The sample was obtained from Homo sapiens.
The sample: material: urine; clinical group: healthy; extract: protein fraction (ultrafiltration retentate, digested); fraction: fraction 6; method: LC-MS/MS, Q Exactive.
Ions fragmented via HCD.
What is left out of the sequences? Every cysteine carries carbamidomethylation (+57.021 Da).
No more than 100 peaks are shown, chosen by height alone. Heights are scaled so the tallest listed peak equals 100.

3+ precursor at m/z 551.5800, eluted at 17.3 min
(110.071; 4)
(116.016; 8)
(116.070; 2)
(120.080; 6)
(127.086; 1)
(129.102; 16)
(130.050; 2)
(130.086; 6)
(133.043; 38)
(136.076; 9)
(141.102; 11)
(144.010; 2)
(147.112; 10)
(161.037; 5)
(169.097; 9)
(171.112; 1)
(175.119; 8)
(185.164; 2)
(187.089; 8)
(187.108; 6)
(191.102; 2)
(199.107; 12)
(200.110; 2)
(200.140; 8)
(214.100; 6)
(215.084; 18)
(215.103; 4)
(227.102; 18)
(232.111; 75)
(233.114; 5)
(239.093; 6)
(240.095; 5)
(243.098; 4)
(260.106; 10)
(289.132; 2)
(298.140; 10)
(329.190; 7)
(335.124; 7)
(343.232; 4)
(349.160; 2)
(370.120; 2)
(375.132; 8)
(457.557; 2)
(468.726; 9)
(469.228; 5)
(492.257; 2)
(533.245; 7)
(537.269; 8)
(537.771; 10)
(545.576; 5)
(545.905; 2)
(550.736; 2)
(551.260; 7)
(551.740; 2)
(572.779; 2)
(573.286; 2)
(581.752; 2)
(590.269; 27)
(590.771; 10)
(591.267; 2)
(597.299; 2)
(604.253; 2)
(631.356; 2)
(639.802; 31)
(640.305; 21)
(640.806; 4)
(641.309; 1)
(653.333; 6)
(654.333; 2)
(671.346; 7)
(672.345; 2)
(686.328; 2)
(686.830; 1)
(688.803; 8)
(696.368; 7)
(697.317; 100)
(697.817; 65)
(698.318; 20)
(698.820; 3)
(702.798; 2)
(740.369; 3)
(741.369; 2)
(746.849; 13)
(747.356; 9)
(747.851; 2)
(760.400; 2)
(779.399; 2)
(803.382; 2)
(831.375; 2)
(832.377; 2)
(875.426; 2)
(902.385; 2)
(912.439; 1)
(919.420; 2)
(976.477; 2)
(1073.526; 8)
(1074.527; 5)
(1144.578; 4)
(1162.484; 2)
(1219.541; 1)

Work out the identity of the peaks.
y1 = 175.119, y3 = 329.190, y4 = 492.257, y7++ = 468.726, y8++ = 533.245, y9++ = 590.269, y10++ = 639.802, y11++ = 697.317, y12++ = 746.849, b2 = 260.106, b3 = 375.132, y7-NH3 = 919.420, y9-NH3++ = 581.752, y11-NH3++ = 688.803, a1 = 133.043, a2 = 232.111, parent-H2O+++ = 545.576, internal-VD-CO = 187.108, internal-VD = 215.103, Y immonium = 136.076, a2 M+1 = 233.114, y7++ M+1 = 469.228, y9++ M+1 = 590.771, y9++ M+2 = 591.267, y10++ M+1 = 640.305, y10++ M+2 = 640.806, y10++ M+3 = 641.309, y11++ M+1 = 697.817, y11++ M+2 = 698.318, y11++ M+3 = 698.820, y12++ M+1 = 747.356, y12++ M+2 = 747.851

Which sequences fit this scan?
CVDVNECQRYPGR
Estimated probability: 99%

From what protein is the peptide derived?
Fibulin-1 (FBLN1, P23142), residues 397 to 409.

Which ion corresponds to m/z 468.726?
That's y7++ at m/z 468.726, in other words the last 7 residues (CQRYPGR), charge 2+.

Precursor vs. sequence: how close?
-0.8 ppm, based on a calculated m/z of 551.5804.